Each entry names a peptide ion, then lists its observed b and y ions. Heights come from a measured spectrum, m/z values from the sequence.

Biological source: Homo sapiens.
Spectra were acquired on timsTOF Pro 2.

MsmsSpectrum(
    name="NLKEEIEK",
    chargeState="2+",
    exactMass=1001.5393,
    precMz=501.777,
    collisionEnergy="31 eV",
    peakList=[
    (389.239, 67, "y3"),
    (485.272, 20, "b4"),
    (518.282, 55, "y4"),
    (614.314, 56, "b5"),
    (647.325, 58, "y5"),
    (727.398, 26, "b6"),
    (775.420, 100, "y6")
]
)

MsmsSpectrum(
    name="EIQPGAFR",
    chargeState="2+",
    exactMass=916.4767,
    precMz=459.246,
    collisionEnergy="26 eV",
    peakList=[
    (322.187, 77, "y2"),
    (393.224, 61, "y3"),
    (450.246, 47, "y4"),
    (547.299, 100, "y5"),
    (675.357, 49, "y6"),
    (788.441, 29, "y7")
]
)

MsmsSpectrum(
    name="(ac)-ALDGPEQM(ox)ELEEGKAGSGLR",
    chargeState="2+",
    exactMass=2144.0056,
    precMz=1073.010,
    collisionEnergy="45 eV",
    peakList=[
    (399.187, 22, "b4"),
    (432.257, 100, "y4"),
    (489.278, 15, "y5"),
    (560.315, 79, "y6"),
    (625.283, 12, "b6"),
    (745.432, 27, "y8"),
    (900.377, 31, "b8"),
    (1116.601, 12, "y11"),
    (1271.546, 47, "b11")
]
)

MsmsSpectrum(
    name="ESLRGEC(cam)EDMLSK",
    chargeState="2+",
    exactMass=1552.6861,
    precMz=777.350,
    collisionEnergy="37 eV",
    peakList=[
    (234.145, 100, "y2"),
    (347.229, 67, "y3"),
    (478.269, 74, "y4"),
    (486.267, 36, "b4"),
    (593.296, 50, "y5"),
    (672.331, 40, "b6"),
    (832.362, 11, "b7"),
    (882.370, 14, "y7"),
    (1076.431, 12, "b9"),
    (1207.472, 15, "b10"),
    (1320.556, 47, "b11"),
    (1407.588, 52, "b12")
]
)

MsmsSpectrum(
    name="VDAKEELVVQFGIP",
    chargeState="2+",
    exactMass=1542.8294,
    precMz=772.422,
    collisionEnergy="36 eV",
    peakList=[
    (414.235, 31, "b4"),
    (543.277, 61, "b5"),
    (785.404, 15, "b7"),
    (884.472, 100, "b8"),
    (983.541, 42, "b9"),
    (1111.599, 15, "b10"),
    (1315.689, 49, "b12"),
    (1428.773, 32, "b13")
]
)